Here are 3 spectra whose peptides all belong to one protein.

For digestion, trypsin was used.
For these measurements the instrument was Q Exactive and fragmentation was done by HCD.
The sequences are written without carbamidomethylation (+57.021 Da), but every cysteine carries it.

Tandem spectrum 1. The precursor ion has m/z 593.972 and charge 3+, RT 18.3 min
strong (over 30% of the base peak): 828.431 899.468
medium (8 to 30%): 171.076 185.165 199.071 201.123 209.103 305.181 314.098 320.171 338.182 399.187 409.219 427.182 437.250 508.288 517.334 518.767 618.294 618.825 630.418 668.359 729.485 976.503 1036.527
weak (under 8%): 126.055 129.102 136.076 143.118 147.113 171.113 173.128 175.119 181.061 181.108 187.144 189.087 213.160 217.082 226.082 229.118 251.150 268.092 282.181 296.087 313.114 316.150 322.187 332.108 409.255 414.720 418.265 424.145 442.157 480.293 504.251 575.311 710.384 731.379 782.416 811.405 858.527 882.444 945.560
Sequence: ESDIVSIHAPLNNNTR (firm, 99%)
Ions assigned: 173.128 internal SI-CO | 175.119 y_1 | 181.108 internal HA-CO | 185.165 internal IV-CO | 189.087 a_2 | 199.071 b_2-H2O | 201.123 internal SI | 209.103 internal HA | 213.160 internal IV | 217.082 b_2 | 229.118 internal DI | 251.150 internal IH | 282.181 internal APL | 314.098 b_3-H2O | 316.150 internal SDI | 320.171 internal SIH-H2O | 322.187 internal IHA | 332.108 b_3 | 338.182 internal SIH | 409.219 internal SIHA | 414.720 y_7^2+ | 427.182 b_4-H2O | 437.250 internal VSIH | 504.251 y_4 | 518.767 y_9^2+ | 575.311 y_10^2+ | 618.294 y_5 | 618.825 y_11^2+ | 668.359 y_12^2+ | 731.379 y_6 | 782.416 y_14^2+ | 811.405 y_7-NH3 | 828.431 y_7 | 882.444 y_8-NH3 | 899.468 y_8 | 1036.527 y_9

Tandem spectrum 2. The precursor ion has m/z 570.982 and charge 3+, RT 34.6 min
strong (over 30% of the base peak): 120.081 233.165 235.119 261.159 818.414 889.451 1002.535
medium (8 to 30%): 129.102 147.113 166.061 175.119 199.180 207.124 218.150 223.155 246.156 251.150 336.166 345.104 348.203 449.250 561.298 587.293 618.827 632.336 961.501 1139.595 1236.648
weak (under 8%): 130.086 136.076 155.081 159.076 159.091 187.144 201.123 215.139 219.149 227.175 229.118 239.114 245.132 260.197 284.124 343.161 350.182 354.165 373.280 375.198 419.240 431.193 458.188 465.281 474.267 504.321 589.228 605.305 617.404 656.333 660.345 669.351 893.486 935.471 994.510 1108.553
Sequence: LFITPHIAWASVEAR (firm, 99%)
Ions assigned: 120.081 Imm-F | 159.076 internal AS | 159.091 Imm-W | 175.119 y_1 | 187.144 internal IT-CO | 201.123 internal VE-CO | 207.124 internal PH-CO | 215.139 internal IT | 223.155 internal HI-CO | 229.118 internal VE | 233.165 a_2 | 235.119 internal PH | 246.156 y_2 | 251.150 internal HI | 261.159 b_2 | 336.166 internal TPH | 348.203 internal PHI | 375.198 y_3 | 419.240 internal PHIA | 449.250 internal ITPH | 474.267 y_4 | 561.298 y_5 | 618.827 y_11^2+ | 632.336 y_6 | 660.345 y_12-H2O^2+ | 669.351 y_12^2+ | 818.414 y_7 | 889.451 y_8 | 1002.535 y_9 | 1139.595 y_10 | 1236.648 y_11
Probably co-isolated: IITHPNFNGNTLDNDIMLIK, 4+, precursor 571.55. Ions: 147.113 y_1 | 227.175 b_2 | 260.197 y_2 | 373.280 y_3 | 465.281 b_4 | 504.321 y_4 | 617.404 y_5 | 961.501 y_8 | 994.510 b_9 | 1108.553 b_10

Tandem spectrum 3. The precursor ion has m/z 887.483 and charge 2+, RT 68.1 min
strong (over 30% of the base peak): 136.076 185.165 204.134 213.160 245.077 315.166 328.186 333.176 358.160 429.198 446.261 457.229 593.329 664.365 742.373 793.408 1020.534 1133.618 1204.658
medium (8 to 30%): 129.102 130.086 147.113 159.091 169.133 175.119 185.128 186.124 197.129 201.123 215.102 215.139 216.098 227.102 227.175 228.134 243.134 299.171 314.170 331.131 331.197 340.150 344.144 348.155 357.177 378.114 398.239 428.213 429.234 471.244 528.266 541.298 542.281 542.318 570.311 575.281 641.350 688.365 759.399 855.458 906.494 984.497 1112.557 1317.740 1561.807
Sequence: LVDEIALNIEAFIEGK (firm, 99%)
Ions assigned: 129.102 y_1-H2O | 130.086 y_1-NH3 | 147.113 y_1 | 185.128 internal IA | 185.165 a_2 | 186.124 y_2-H2O | 204.134 y_2 | 213.160 b_2 | 215.102 internal VD | 215.139 internal EI-CO | 228.134 internal LN | 243.134 internal EI | 245.077 internal DE | 299.171 internal ALN | 314.170 internal EIA | 315.166 y_3-H2O | 328.186 b_3 | 333.176 y_3 | 340.150 internal DEI-H2O | 344.144 internal VDE | 348.155 internal EAF | 357.177 internal NIE | 358.160 internal DEI | 428.213 internal NIEA | 429.198 internal DEIA | 429.234 y_4-NH3 | 446.261 y_4 | 457.229 b_4 | 542.318 a_5 | 570.311 b_5 | 593.329 y_5 | 641.350 b_6 | 664.365 y_6 | 793.408 y_7 | 906.494 y_8 | 1020.534 y_9 | 1133.618 y_10 | 1204.658 y_11 | 1317.740 y_12 | 1561.807 y_14

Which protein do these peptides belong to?
D-isomer specific 2-hydroxyacid dehydrogenase NAD-binding protein (Cthe_0276, A3DC36, Acetivibrio thermocellus).

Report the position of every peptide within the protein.
ESDIVSIHAPLNNNTR (198-213), LFITPHIAWASVEAR (281-295), LVDEIALNIEAFIEGK (298-313).

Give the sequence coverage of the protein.
Together they cover 47 out of 319 residues (15%).